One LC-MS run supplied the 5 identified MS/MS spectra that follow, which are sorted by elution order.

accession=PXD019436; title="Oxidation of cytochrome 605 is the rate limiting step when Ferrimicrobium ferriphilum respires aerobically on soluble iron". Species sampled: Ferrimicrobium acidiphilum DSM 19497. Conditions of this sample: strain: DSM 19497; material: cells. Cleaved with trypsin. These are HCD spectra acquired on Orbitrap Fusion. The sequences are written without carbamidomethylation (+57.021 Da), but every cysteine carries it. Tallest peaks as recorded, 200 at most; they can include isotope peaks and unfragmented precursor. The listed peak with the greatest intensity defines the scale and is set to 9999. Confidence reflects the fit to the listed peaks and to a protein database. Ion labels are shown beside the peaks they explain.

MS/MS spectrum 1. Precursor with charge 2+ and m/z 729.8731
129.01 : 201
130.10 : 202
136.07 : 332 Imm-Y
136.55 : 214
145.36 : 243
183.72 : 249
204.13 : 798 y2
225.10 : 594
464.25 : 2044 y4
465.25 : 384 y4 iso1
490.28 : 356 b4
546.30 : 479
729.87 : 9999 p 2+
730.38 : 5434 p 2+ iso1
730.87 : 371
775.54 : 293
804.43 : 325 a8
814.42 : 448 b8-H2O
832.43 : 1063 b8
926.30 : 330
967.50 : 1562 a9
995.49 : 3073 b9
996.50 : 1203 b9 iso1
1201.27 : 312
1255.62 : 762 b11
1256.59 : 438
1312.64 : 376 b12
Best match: RVYAPGSTYPYGK
Confidence in the match: high, 90%
Calculated monoisotopic mass: 1457.7303 Da
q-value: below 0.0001
Source protein: Heme-binding protein A (hbpA, A0A0D8FTQ9)

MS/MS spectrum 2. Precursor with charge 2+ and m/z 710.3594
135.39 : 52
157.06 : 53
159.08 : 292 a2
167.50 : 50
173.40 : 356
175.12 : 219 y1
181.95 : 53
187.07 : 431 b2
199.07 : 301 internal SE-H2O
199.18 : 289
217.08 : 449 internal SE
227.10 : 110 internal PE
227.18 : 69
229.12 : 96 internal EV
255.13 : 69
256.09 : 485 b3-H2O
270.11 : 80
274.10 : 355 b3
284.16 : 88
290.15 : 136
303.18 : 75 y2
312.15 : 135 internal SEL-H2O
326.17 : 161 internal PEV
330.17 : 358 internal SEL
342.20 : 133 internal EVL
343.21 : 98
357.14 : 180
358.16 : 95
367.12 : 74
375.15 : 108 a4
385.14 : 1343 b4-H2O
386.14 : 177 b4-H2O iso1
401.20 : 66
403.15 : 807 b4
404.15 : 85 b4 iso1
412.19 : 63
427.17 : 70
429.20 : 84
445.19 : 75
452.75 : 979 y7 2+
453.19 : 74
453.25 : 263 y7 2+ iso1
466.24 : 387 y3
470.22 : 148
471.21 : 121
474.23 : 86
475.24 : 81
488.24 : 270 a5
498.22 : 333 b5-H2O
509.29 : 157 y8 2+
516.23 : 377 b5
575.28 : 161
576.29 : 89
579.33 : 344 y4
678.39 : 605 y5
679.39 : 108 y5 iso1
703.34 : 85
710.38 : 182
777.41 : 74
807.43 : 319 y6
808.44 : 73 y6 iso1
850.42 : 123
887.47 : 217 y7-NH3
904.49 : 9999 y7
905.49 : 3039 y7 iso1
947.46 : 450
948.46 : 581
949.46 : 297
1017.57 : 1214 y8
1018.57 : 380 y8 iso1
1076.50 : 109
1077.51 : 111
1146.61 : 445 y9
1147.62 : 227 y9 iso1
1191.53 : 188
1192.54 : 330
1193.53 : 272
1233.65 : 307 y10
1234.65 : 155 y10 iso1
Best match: DASELPEVLYQR
Confidence in the match: very high, 99%
Calculated monoisotopic mass: 1418.7042 Da
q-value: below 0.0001
Source protein: Alanine dehydrogenase (ala, A0A0D8FUM8)

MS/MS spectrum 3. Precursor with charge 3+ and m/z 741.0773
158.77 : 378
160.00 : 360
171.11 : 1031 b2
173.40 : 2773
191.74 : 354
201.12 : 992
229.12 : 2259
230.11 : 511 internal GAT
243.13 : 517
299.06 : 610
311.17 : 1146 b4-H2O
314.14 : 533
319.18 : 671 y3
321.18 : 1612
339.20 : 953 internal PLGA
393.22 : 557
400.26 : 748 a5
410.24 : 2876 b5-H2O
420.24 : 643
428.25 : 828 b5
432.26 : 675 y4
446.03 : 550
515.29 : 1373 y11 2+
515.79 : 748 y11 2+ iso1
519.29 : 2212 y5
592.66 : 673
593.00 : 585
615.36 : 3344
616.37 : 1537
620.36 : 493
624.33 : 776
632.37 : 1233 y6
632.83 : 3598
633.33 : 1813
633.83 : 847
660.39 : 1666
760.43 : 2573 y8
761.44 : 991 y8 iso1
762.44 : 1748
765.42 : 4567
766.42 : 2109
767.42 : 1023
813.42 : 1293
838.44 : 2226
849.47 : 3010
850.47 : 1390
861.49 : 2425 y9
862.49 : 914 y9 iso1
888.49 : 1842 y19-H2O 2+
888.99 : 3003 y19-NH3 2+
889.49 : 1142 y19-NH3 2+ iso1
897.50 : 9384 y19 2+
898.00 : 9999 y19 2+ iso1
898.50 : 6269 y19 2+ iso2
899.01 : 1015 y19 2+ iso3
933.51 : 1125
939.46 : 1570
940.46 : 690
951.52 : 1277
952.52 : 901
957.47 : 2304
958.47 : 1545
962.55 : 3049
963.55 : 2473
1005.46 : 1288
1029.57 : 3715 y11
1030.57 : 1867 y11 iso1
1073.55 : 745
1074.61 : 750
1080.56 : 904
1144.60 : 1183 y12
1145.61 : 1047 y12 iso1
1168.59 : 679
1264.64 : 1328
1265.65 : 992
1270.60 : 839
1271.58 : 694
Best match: GIASVPPLGATLDPATGALSIGSR
Confidence in the match: high, 90%
Calculated monoisotopic mass: 2220.2114 Da
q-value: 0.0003
Source protein: Acyl-homoserine lactone acylase QuiP (quiP, A0A0D8FX35)

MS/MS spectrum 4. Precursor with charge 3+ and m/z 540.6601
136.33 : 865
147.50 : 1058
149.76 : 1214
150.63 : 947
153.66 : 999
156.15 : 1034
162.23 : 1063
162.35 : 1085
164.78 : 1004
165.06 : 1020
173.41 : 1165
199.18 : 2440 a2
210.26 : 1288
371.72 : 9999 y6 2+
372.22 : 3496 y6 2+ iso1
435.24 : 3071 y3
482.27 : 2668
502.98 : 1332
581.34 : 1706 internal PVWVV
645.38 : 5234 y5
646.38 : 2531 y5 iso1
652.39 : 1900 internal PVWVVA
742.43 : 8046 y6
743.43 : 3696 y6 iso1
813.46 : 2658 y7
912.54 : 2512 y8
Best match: LLPVWVVAPPIPYR
Confidence in the match: high, 90%
Calculated monoisotopic mass: 1618.9599 Da
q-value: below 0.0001
Source protein: ABC transporter domain-containing protein (FEAC_06090, A0A0D8FWL7)

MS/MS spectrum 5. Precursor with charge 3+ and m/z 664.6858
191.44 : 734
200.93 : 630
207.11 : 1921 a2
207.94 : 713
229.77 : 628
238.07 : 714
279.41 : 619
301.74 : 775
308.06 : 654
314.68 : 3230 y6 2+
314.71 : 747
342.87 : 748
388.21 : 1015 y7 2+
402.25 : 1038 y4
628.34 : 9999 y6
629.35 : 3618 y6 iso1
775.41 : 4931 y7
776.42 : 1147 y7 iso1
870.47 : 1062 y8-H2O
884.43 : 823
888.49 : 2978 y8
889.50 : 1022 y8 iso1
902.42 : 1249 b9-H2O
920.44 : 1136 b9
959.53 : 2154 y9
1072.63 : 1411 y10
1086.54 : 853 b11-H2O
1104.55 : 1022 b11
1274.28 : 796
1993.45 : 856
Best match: SFDAGLETVLALFPELGGR
Confidence in the match: high, 90%
Calculated monoisotopic mass: 1991.0364 Da
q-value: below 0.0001
Source protein: High-affinity branched-chain amino acid transport ATP-binding protein LivF (livF4, A0A0D8FT04)